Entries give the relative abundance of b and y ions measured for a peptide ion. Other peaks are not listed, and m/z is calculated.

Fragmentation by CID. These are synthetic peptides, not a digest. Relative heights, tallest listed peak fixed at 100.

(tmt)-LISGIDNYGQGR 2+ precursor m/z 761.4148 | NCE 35
[343.254,29] <b1>
[417.220,3] <y4>
[456.338,23] <b2>
[543.370,13] <b3>
[580.284,5] <y5>
[600.392,9] <b4>
[694.327,100] <y6>
[713.476,13] <b5>
[809.354,9] <y7>
[828.503,80] <b6>
[922.438,3] <y8>
[942.546,10] <b7>
[979.459,16] <y9>
[1066.491,41] <y10>
[1105.609,9] <b8>
[1162.631,6] <b9>
[1179.575,36] <y11>
[1290.689,4] <b10>
[1347.711,6] <b11>

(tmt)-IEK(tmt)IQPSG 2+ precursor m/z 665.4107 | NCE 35
[260.124,4] <y3>
[343.254,2] <b1>
[472.297,19] <b2>
[535.852,100] <b5^2>
[584.379,4] <b6^2>
[627.895,12] <b7^2>
[829.555,3] <b3>
[858.525,4] <y6>
[942.639,5] <b4>
[987.567,5] <y7>
[1070.697,10] <b5>

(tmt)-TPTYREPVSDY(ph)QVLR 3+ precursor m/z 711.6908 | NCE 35
[288.203,2] <y2>
[331.218,13] <b1>
[387.271,3] <y3>
[424.745,30] <b5^2>
[480.713,8] <y7^2>
[489.266,58] <b6^2>
[515.330,4] <y4>
[529.318,5] <b3>
[530.247,1] <y8^2>
[537.793,6] <b7^2>
[578.774,6] <y9^2>
[587.327,57] <b8^2>
[630.843,10] <b9^2>
[688.356,100] <b10^2>
[692.382,8] <b4>
[721.345,2] <y11^2>
[758.360,44] <y5>
[809.871,5] <b11^2>
[848.483,1] <b5>
[853.401,8] <y13^2>
[873.387,17] <y6>
[901.927,38] <y14^2>
[923.435,26] <b13^2>
[960.419,45] <y7>
[977.525,3] <b6>
[979.977,31] <b14^2>
[1059.487,3] <y8>
[1156.540,28] <y9>
[1285.582,1] <y10>

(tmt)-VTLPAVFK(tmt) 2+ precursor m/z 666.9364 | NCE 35
[329.239,17] <b1>
[376.276,25] <y1>
[430.286,27] <b2>
[523.344,15] <y2>
[543.370,53] <b3>
[622.413,9] <y3>
[640.423,3] <b4>
[693.450,4] <y4>
[711.460,7] <b5>
[790.502,100] <y5>
[810.529,8] <b6>
[903.586,14] <y6>
[957.597,11] <b7>
[1004.634,30] <y7>

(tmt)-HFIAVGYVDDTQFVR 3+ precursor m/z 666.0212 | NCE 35
[257.652,1] <b2^2>
[274.187,6] <y2>
[314.194,6] <b3^2>
[349.713,20] <b4^2>
[367.229,3] <b1>
[383.198,1] <y6^2>
[399.247,15] <b5^2>
[421.256,15] <y3>
[427.758,47] <b6^2>
[440.712,2] <y7^2>
[490.246,8] <y8^2>
[509.290,46] <b7^2>
[514.298,7] <b2>
[549.314,9] <y4>
[558.824,60] <b8^2>
[571.777,11] <y9^2>
[600.288,9] <y10^2>
[616.337,42] <b9^2>
[627.382,12] <b3>
[649.822,19] <y11^2>
[650.362,39] <y5>
[673.851,2] <b10^2>
[685.341,7] <y12^2>
[698.419,19] <b4>
[724.375,17] <b11^2>
[741.883,3] <y13^2>
[765.389,18] <y6>
[788.404,40] <b12^2>
[797.487,18] <b5>
[815.417,5] <y14^2>
[854.509,27] <b6>
[861.938,56] <b13^2>
[880.416,70] <y7>
[911.472,100] <b14^2>
[979.484,25] <y8>
[1017.572,10] <b7>
[1142.548,8] <y9>
[1199.569,12] <y10>

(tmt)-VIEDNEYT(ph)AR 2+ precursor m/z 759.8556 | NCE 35
[246.156,28] <y2>
[329.239,24] <b1>
[417.163,4] <y6^2>
[427.170,2] <y3>
[442.323,10] <b2>
[474.677,1] <y7^2>
[539.198,1] <y8^2>
[571.365,21] <b3>
[590.233,9] <y4>
[686.392,99] <b4>
[719.276,100] <y5>
[800.435,8] <b5>
[833.319,44] <y6>
[929.478,28] <b6>
[948.346,9] <y7>
[1077.388,1] <y8>
[1092.541,26] <b7>
[1190.473,10] <y9>
[1344.592,9] <b9>

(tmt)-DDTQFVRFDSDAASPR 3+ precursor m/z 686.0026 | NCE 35
[272.172,3] <y2>
[345.197,7] <b1>
[359.204,2] <y3>
[430.241,3] <y4>
[460.224,32] <b2>
[483.220,4] <y9^2>
[501.278,67] <y5>
[546.288,10] <b7^2>
[561.272,5] <b3>
[610.805,4] <y11^2>
[616.305,2] <y6>
[619.822,3] <b8^2>
[677.335,32] <b9^2>
[689.330,5] <b4>
[703.337,28] <y7>
[720.852,2] <b10^2>
[748.368,2] <y13^2>
[778.365,100] <b11^2>
[798.892,64] <y14^2>
[813.883,11] <b12^2>
[818.364,7] <y8>
[836.399,10] <b5>
[849.402,19] <b13^2>
[856.405,14] <y15^2>
[892.918,14] <b14^2>
[935.467,7] <b6>
[941.444,9] <b15^2>
[965.432,10] <y9>

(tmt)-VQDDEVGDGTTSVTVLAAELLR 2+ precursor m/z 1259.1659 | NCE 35
[401.287,2] <y3>
[457.297,3] <b2>
[530.330,4] <y4>
[572.324,22] <b3>
[586.356,1] <y11^2>
[601.367,5] <y5>
[672.404,3] <y6>
[687.351,32] <b4>
[785.488,10] <y7>
[801.938,2] <y16^2>
[816.394,15] <b5>
[884.556,4] <y8>
[915.462,12] <b6>
[972.484,15] <b7>
[973.507,3] <y19^2>
[985.604,9] <y9>
[1031.021,2] <y20^2>
[1084.672,5] <y10>
[1087.510,83] <b8>
[1144.532,6] <b9>
[1171.704,11] <y11>
[1272.752,4] <y12>
[1346.627,3] <b11>
[1373.800,5] <y13>
[1430.821,100] <y14>
[1433.659,4] <b12>
[1532.728,5] <b13>
[1545.848,7] <y15>
[1602.870,21] <y16>
[1633.775,2] <b14>
[1701.938,13] <y17>
[1732.844,6] <b15>
[1830.981,21] <y18>
[1845.928,3] <b16>
[1916.965,4] <b17>
[1946.008,18] <y19>
[1988.002,1] <b18>

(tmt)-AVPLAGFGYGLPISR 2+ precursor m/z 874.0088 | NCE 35
[301.207,21] <b1>
[400.276,37] <b2>
[472.288,8] <y4>
[497.328,1] <b3>
[585.372,1] <y5>
[610.413,6] <b4>
[642.393,4] <y6>
[674.375,2] <y13^2>
[681.450,7] <b5>
[723.909,1] <y14^2>
[738.471,4] <b6>
[805.457,3] <y7>
[862.478,5] <y8>
[885.540,3] <b7>
[942.561,3] <b8>
[1009.547,3] <y9>
[1066.568,15] <y10>
[1105.624,3] <b9>
[1137.605,10] <y11>
[1162.646,4] <b10>
[1250.689,3] <y12>
[1275.730,9] <b11>
[1347.742,100] <y13>
[1446.810,10] <y14>
[1572.899,2] <b14>